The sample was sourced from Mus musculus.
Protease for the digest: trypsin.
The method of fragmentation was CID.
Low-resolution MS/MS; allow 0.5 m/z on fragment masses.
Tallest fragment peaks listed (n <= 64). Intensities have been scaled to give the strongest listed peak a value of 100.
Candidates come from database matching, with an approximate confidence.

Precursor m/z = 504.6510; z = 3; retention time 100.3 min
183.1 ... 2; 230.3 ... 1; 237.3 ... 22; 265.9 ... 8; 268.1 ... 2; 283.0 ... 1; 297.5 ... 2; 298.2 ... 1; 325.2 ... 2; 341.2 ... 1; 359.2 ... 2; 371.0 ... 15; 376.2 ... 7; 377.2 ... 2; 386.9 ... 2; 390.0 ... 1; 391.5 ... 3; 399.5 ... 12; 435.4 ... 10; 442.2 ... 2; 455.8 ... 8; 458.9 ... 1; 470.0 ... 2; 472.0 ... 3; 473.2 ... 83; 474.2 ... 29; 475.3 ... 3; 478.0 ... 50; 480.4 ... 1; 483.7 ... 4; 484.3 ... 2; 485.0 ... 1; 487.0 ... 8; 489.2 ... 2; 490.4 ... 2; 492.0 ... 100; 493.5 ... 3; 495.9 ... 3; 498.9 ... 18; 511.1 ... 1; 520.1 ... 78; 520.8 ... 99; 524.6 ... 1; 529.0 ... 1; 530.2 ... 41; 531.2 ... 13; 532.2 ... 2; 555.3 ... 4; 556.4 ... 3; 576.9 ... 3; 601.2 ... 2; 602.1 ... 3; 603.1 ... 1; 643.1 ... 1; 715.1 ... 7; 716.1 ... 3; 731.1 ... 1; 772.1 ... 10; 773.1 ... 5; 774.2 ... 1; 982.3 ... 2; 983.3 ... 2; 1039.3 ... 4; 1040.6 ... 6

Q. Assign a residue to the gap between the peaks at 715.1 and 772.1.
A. The match is glycine (G): gap 57.0, residue mass 57.0.

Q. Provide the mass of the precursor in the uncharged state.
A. 1510.931 Da, found by subtracting 1.00728 from the m/z and multiplying the difference by 3.

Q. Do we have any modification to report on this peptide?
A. Yes. Modification entry: a TMT 6/10/11-plex tag on the N-terminus, carbamidomethylation on C4 and a TMT 6/10/11-plex tag on K10.

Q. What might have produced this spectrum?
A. [TMT6plex]-VLLC[Carbamidomethyl]GPIGPK[TMT6plex]
P(correct): 0.99

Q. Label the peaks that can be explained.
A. [(376.2, "y1"), (473.2, "y2"), (237.3, "y2^2"), (530.2, "y3"), (265.9, "y3^2"), (371.0, "y5^2"), (399.5, "y6^2"), (555.3, "b3"), (715.1, "b4"), (772.1, "b5"), (435.4, "b6^2"), (982.3, "b7"), (492.0, "b7^2"), (1039.3, "b8"), (520.1, "b8^2"), (359.2, "y1-17"), (498.9, "prec-18^3"), (377.2, "y1+i"), (474.2, "y2+i"), (531.2, "y3+i"), (716.1, "b4+i"), (773.1, "b5+i")]

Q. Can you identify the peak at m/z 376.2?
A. The signal at m/z 376.2 corresponds to y1, namely the last residue (K), charge 1+.

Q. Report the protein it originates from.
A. ADP-dependent glucokinase (Adpgk, Q8VDL4), residues 175 to 184.

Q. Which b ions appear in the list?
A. b3, b4, b5, b6, b7 and b8.